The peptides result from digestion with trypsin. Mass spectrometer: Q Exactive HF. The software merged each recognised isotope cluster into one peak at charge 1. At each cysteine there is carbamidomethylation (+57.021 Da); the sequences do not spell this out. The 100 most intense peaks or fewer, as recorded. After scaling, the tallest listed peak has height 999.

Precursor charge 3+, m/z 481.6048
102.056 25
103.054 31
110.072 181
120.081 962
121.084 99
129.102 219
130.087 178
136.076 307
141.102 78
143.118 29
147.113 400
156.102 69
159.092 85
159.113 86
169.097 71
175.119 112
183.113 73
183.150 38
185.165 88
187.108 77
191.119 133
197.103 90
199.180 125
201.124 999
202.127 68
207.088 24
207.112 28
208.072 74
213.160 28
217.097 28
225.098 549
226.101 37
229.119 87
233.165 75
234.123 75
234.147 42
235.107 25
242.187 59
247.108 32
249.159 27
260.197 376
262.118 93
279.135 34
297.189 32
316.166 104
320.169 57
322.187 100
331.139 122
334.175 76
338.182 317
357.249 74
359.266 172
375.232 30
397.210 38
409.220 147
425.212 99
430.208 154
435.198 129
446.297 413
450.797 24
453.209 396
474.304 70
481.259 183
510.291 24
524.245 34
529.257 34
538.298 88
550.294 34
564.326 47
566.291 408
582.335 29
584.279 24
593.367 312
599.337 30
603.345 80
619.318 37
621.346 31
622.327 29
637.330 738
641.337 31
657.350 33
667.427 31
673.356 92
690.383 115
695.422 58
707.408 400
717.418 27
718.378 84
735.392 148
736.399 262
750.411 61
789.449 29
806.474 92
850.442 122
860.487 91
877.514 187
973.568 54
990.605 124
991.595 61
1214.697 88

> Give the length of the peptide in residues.
Its length is 13 residues.

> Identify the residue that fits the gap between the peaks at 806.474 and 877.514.
gap=71.040; residue=alanine (A); residue mass=71.037

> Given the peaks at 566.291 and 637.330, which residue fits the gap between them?
Difference 71.039, in line with alanine (A) (residue mass 71.037).

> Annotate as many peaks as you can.
147.113 y1 +K
260.197 y2 +I
359.266 y3 +V
446.297 y4 +S
593.367 y5 +F
297.189 y5^2
707.408 y6 +N
806.474 y7 +V
877.514 y8 +A
990.605 y9 +I
564.326 y10^2 +H
1214.697 y11 +S
229.119 b2 +DL
453.209 b4 +SH
566.291 b5 +I
637.330 b6 +A
736.399 b7 +V
850.442 b8 +N
129.102 y1-H2O
130.087 y1-NH3
242.187 y2-H2O
690.383 y6-NH3
789.449 y7-NH3
860.487 y8-NH3
973.568 y9-NH3
599.337 y11-NH3^2
435.198 b4-H2O
619.318 b6-H2O
201.124 a2
425.212 a4
538.298 a5
159.113 int. SV-CO
169.097 int. SV-H2O
185.165 int. VI-CO
187.108 int. SV
197.103 int. SH-CO
207.088 int. SH-H2O
207.112 int. FS-CO
213.160 int. VI
217.097 int. FS-H2O
225.098 int. SH
234.123 int. NF-CO
235.107 int. FS
262.118 int. NF
316.166 int. FSV-H2O
320.169 int. LSH-H2O
322.187 int. HIA
334.175 int. FSV
338.182 int. LSH
409.220 int. SHIA
110.072 H immonium
120.081 F immonium
121.084 F immonium iso1
202.127 a2 iso1
226.101 int. SH iso1

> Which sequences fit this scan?
DLSHIAVNFSVIK
Probability: 99%
Next best: none found

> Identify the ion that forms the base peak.
m/z 201.124 is a2: the first 2 residues (DL), charge 1+, minus CO.